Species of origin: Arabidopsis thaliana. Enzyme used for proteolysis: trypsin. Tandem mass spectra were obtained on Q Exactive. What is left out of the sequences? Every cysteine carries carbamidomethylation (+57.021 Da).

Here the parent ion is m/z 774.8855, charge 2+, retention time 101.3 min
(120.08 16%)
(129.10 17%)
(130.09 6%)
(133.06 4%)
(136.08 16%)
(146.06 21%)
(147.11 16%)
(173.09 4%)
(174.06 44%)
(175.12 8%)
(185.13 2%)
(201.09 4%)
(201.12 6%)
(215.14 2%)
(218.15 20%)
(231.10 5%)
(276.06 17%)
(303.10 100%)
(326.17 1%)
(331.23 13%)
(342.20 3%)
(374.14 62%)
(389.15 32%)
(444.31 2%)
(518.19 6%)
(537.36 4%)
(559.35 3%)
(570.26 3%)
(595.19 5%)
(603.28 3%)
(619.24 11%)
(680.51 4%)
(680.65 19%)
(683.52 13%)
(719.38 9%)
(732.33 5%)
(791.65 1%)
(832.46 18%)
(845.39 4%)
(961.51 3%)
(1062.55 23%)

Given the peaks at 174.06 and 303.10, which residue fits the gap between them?
It works out to 129.04, which fits glutamate (E) (residue mass 129.04).

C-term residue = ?
Lysine, written K.

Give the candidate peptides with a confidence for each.
(ac)-MEALTELCDIIAK (confidence 99%)

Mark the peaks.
{"147.11": "y1", "218.15": "y2", "331.23": "y3", "444.31": "y4", "559.35": "y5", "719.38": "y6", "832.46": "y7", "961.51": "y8", "1062.55": "y9", "174.06": "b1", "303.10": "b2", "374.14": "b3", "129.10": "y1-H2O", "130.09": "y1-NH3", "201.12": "y2-NH3", "570.26": "b5-H2O", "146.06": "a1", "173.09": "int EA-CO", "185.13": "int AL", "201.09": "int EA", "215.14": "int LT", "231.10": "int TE", "276.06": "int CD", "342.20": "int DII", "389.15": "int LCD", "518.19": "int ELCD"}

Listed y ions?
y1, y2, y3, y4, y5, y6, y7, y8 and y9.